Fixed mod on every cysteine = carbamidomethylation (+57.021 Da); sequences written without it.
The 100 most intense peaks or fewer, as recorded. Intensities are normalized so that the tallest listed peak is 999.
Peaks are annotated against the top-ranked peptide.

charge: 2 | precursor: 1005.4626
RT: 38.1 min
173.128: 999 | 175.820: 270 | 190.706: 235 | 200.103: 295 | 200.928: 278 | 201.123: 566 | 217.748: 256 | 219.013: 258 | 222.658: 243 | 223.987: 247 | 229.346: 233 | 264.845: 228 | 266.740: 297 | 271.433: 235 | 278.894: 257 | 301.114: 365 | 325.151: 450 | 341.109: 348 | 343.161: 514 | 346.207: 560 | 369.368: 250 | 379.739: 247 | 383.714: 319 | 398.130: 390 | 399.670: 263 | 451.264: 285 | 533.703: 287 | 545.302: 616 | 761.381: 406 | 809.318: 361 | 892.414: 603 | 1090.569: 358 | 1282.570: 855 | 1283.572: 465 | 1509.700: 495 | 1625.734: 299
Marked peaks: 173.128 a2, 201.123 b2, 301.114 QGD internal, 343.161 DGGI internal, 346.207 y3, 545.302 y5, 761.381 y7, 892.414 y8, 1282.570 y11, 1283.572 y11 iso1, 1509.700 y14
Interpretation: SLQGDGGIDFQMTDAQAQK - 90%
Modifications: none; Monoisotopic mass: 2008.9160 Da; Precursor error: -2.7 ppm; Intensity explained: 47%; Backbone bonds with an ion: 7 of 18; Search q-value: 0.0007; Order taken from the database: S1-L2, Q3-D5, G6-I8, D9-Q11, T13-D14, A15-Q16, A17-K19

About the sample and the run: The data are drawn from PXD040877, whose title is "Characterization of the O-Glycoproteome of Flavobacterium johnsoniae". Biological source: Flavobacterium johnsoniae UW101. Protease for the digest: trypsin. Instrument used: Orbitrap Fusion Lumos.